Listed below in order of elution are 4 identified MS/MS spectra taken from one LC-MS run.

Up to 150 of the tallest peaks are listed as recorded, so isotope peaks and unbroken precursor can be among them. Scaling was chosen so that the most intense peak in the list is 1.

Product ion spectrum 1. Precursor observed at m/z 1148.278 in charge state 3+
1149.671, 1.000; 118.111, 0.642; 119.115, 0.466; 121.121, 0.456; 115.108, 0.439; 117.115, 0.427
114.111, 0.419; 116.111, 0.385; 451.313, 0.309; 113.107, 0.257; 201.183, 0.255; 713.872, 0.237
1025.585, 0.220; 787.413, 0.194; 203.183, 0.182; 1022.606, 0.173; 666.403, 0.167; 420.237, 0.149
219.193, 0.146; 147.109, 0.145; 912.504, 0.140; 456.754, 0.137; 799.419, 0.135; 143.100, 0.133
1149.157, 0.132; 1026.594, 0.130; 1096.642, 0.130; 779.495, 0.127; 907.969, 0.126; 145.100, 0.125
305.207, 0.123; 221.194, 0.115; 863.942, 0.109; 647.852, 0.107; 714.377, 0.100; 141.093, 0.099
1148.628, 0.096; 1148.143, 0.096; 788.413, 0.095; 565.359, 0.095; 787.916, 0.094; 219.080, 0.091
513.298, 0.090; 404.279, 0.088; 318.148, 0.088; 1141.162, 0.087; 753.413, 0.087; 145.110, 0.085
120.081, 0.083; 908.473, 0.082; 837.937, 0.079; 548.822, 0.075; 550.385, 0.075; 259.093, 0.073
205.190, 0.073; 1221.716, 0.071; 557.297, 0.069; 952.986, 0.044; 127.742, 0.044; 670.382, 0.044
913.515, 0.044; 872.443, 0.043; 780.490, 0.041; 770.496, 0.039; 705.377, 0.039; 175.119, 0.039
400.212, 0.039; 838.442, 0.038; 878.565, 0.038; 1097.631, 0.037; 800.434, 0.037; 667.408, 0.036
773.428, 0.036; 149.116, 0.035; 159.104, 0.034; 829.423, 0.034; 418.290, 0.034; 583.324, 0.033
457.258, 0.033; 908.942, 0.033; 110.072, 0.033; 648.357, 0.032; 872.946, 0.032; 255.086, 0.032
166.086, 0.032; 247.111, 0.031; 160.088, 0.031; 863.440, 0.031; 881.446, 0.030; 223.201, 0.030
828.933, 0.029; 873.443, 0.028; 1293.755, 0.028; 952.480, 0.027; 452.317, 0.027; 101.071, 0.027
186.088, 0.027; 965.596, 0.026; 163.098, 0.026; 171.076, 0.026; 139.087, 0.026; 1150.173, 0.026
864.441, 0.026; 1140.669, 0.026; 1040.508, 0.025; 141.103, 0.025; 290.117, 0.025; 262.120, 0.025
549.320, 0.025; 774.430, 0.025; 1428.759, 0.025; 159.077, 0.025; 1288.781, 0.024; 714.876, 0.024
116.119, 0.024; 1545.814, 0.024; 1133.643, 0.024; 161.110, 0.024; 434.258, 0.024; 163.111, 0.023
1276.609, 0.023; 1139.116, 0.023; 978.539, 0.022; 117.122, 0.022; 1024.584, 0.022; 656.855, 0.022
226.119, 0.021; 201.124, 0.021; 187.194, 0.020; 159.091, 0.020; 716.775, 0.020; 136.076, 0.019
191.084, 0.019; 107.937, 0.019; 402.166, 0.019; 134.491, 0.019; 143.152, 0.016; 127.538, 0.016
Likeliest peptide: [iTRAQ8plex]-DHLELIASENFTSAAVM[Oxidation]AAQGSVLTNK[iTRAQ8plex] as its M+1 isotope - high
Peaks accounted for:
118.111: tag reporter
119.115: tag reporter
121.121: tag reporter
115.108: tag reporter
117.115: tag reporter
114.111: tag reporter
116.111: tag reporter
451.313: y1
113.107: tag reporter
713.872: b10++
1025.585: b6
787.413: b11++
1022.606: y7
666.403: y3
420.237: b1
912.504: b5
456.754: b5++
799.419: b4
1026.594: b6 iso1
1096.642: b7
779.495: y4
907.969: b14-H2O++
647.852: b9-H2O++
714.377: b10++ iso1
788.413: b11++ iso2
565.359: y2
787.916: b11++ iso1
219.080: internal M[Oxidation]A
513.298: b6++
318.148: internal AVM[Oxidation]
908.473: b14-H2O++ iso1
837.937: b12++
548.822: b7++
1221.716: y9
557.297: b2
952.986: b15++ iso1
670.382: b3
913.515: b5 iso1
872.443: b13-H2O++
705.377: b10-NH3++
400.212: b4++
838.442: b12++ iso1
878.565: y5
667.408: y3 iso1
829.423: b12-NH3++
583.324: b8-H2O++
457.258: b5++ iso1
110.072: imm. H
648.357: b9-H2O++ iso1
872.946: b13-H2O++ iso1
247.111: internal VM[Oxidation]
881.446: b13++
828.933: b12-H2O++
873.443: b13-H2O++ iso2
952.480: b15++
452.317: y1 iso1
101.071: imm. Q
186.088: internal QG
965.596: y6
290.117: internal M[Oxidation]AA
262.120: internal NF
549.320: b7++ iso1
159.077: internal AS
714.876: b10++ iso2
116.119: tag reporter
1133.643: y8-NH3
117.122: tag reporter
656.855: b9++
191.084: internal M[Oxidation]A-CO

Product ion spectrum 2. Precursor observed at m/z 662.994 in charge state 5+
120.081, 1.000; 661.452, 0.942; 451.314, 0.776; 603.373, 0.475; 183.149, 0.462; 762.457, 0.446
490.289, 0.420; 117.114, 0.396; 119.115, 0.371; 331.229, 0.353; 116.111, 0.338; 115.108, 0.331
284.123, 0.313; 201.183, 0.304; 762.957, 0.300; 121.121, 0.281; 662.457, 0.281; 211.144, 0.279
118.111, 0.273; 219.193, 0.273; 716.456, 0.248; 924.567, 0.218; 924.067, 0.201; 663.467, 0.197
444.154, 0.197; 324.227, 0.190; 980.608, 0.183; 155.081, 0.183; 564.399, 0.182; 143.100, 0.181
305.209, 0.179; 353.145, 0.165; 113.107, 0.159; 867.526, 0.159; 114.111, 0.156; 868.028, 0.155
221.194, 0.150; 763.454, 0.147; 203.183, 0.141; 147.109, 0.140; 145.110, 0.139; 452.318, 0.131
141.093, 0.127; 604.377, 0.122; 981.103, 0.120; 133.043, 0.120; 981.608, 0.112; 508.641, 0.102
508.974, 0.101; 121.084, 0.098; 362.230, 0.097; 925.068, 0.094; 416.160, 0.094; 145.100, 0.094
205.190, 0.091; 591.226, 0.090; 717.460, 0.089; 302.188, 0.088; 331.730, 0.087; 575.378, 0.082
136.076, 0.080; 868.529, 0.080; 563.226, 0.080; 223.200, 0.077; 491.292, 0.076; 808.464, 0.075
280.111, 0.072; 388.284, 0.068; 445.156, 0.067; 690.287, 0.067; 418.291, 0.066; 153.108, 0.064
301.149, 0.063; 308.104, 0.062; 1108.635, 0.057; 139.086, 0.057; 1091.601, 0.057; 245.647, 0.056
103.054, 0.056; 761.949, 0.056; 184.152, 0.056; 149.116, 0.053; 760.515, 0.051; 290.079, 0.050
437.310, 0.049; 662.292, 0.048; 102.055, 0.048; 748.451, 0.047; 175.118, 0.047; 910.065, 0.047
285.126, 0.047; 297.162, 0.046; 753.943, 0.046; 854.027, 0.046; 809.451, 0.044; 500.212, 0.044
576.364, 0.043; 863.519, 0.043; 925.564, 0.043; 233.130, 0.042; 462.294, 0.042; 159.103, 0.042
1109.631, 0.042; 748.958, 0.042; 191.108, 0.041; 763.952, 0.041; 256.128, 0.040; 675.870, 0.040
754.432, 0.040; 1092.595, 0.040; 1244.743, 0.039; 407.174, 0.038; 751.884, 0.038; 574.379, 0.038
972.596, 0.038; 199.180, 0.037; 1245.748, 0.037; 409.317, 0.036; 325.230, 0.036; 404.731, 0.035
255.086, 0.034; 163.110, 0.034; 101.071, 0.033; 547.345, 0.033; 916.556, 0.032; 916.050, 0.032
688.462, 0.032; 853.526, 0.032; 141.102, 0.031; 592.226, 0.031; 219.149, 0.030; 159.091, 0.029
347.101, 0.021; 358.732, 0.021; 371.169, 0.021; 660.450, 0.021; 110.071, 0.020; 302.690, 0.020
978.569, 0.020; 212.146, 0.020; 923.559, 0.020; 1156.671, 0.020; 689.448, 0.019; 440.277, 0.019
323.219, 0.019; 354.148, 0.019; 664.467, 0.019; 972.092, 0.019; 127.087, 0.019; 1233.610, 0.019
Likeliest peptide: [iTRAQ8plex]-GQLIFNNK[iTRAQ8plex]PILLPGEC[Carbamidomethyl]FVPIK[iTRAQ8plex] as its M+1 isotope - high
Peaks accounted for:
451.314: y1
603.373: b3
762.457: b8++
490.289: b2
117.114: tag reporter
119.115: tag reporter
331.229: y3++
116.111: tag reporter
115.108: tag reporter
284.123: internal PGE
762.957: b8++ iso1
121.121: tag reporter
118.111: tag reporter
716.456: b4
924.567: b11++ iso1
924.067: b11++
444.154: internal PGEC[Carbamidomethyl]
324.227: internal PIL
980.608: b12++
564.399: y2
305.209: tag ion
113.107: tag reporter
867.526: b10++
114.111: tag reporter
868.028: b10++ iso1
763.454: b8++ iso2
452.318: y1 iso1
604.377: b3 iso1
981.103: b12++ iso1
133.043: imm. C(cam)
981.608: b12++ iso2
362.230: b1
925.068: b11++ iso2
717.460: b4 iso1
331.730: y3++ iso1
575.378: a3
868.529: b10++ iso2
491.292: b2 iso1
445.156: internal PGEC[Carbamidomethyl] iso1
690.287: internal PGEC[Carbamidomethyl]FV
1091.601: b7
760.515: y4
437.310: internal PILL
102.055: imm. E
285.126: internal PGE iso1
753.943: b8-NH3++
863.519: b5
925.564: b11++ iso3
462.294: a2
763.952: b8++ iso3
675.870: y9++
1092.595: b7 iso1
407.174: internal C[Carbamidomethyl]FV
972.596: b12-NH3++ iso1
325.230: internal PIL iso1
101.071: imm. Q
688.462: a4
347.101: internal GEC[Carbamidomethyl]
972.092: b12-NH3++

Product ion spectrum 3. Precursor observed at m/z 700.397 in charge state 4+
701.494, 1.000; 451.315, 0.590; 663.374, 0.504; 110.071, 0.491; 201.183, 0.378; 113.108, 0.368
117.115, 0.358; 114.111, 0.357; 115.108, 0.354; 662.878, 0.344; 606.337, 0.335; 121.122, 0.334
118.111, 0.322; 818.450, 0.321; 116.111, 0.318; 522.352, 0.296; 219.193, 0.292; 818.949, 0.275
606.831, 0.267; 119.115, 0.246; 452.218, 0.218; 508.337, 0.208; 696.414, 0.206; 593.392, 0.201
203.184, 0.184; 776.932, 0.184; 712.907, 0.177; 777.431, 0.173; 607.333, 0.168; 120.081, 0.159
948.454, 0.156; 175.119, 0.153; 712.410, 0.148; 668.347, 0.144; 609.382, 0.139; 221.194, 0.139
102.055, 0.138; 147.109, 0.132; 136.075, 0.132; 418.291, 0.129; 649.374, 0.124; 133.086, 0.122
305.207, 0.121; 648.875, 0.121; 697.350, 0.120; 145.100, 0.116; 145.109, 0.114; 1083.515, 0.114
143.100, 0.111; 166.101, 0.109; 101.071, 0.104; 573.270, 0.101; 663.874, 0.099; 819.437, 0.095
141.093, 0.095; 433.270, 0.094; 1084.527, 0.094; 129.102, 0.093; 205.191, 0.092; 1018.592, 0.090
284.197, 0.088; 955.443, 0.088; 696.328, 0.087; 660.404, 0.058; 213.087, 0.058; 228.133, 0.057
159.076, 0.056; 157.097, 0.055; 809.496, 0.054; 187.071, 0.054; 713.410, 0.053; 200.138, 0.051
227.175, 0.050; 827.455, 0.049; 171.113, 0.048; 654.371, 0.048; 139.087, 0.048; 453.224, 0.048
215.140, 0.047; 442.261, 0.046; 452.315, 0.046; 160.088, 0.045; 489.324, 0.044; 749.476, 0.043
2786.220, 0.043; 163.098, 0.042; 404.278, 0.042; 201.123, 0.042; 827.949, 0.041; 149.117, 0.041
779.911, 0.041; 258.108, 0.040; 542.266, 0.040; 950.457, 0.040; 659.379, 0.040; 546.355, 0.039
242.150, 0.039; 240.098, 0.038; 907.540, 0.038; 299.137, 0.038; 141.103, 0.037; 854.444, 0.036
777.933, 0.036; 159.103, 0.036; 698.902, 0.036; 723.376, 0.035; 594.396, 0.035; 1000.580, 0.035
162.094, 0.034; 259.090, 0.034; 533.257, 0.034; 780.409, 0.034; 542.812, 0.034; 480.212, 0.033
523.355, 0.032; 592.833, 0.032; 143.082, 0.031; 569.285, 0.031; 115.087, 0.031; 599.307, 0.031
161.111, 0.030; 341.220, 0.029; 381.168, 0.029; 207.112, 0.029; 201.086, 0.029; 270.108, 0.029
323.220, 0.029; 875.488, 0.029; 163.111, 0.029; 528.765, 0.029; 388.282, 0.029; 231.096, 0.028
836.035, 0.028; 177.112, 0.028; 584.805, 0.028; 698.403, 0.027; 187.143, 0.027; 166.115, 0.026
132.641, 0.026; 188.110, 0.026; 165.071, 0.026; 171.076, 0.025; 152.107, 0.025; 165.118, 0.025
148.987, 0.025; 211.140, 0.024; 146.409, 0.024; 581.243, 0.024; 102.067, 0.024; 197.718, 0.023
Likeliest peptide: LGHNFVGTEQILLGLIGEGTGVAAK[iTRAQ8plex] - fairly high
Peaks accounted for:
451.315: y1
110.071: imm. H
113.108: tag reporter
117.115: tag reporter
114.111: tag reporter
115.108: tag reporter
121.122: tag reporter
118.111: tag reporter
116.111: tag reporter
522.352: y2
119.115: tag reporter
593.392: y3
668.347: b6
102.055: imm. E
1083.515: b10
101.071: imm. Q
1084.527: b10 iso1
1018.592: y8-H2O
284.197: internal LLG
955.443: b9
660.404: y11++
228.133: internal GVA
171.113: b2
452.315: y1 iso1
749.476: y5
542.266: b10++
242.150: internal VAA
907.540: y7
594.396: y3 iso1
533.257: b10-H2O++
523.355: y2 iso1
569.285: b5

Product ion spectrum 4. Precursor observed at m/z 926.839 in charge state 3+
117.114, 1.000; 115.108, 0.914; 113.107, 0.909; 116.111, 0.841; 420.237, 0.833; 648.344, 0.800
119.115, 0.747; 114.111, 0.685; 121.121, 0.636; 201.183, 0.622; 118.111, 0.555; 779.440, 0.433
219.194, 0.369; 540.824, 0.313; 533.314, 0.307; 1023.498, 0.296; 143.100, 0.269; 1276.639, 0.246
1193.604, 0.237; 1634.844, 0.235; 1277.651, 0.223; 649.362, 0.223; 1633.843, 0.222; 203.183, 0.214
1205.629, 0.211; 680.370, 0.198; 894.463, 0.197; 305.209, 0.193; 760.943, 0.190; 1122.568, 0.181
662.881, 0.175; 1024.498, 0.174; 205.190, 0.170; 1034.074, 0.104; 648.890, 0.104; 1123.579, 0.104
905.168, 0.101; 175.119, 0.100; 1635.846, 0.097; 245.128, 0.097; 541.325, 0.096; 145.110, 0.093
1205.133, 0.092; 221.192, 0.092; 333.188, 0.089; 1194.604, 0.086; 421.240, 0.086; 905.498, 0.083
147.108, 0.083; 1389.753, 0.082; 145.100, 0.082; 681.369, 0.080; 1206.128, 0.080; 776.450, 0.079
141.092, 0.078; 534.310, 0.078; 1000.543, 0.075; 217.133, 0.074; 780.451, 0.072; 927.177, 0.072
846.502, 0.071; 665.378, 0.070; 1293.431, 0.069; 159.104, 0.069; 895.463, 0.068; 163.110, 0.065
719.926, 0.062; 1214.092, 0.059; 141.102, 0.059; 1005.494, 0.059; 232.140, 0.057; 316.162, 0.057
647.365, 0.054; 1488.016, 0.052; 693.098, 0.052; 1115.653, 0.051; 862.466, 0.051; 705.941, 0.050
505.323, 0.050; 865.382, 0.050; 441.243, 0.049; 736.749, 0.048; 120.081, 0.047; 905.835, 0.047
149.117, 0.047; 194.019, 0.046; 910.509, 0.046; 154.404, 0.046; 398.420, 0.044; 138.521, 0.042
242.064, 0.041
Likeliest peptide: [iTRAQ8plex]-DIDK[iTRAQ8plex]PFLM[Oxidation]AVEDVFSITGR as its M+1 isotope - high
Peaks accounted for:
117.114: tag reporter
115.108: tag reporter
113.107: tag reporter
116.111: tag reporter
420.237: b1
648.344: b3
119.115: tag reporter
114.111: tag reporter
121.121: tag reporter
118.111: tag reporter
779.440: y7
540.824: b4++
533.314: b2
1023.498: y9
1276.639: y12-CH4SO
1193.604: y11
1634.844: y15-CH4SO iso1
1277.651: y12-CH4SO iso1
1633.843: y15-CH4SO
680.370: y6
894.463: y8
305.209: tag ion
1122.568: y10
662.881: b6++
1024.498: y9 iso1
1123.579: y10 iso1
905.168: parent-CH4SO+++
175.119: y1
1635.846: y15-CH4SO iso2
245.128: internal PF
541.325: b4++ iso1
333.188: y3
1194.604: y11 iso1
421.240: b1 iso1
905.498: parent-CH4SO+++ iso1
681.369: y6 iso1
217.133: internal PF-CO
895.463: y8 iso1
1005.494: y9-H2O
232.140: y2
316.162: y3-NH3
505.323: a2
905.835: parent-CH4SO+++ iso2

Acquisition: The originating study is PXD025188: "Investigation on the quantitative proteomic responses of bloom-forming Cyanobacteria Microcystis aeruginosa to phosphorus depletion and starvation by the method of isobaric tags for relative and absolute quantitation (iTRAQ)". Origin (species): Microcystis aeruginosa. Proteins were cut into peptides with trypsin. The instrument was Q Exactive HF, and the fragmentation method was HCD.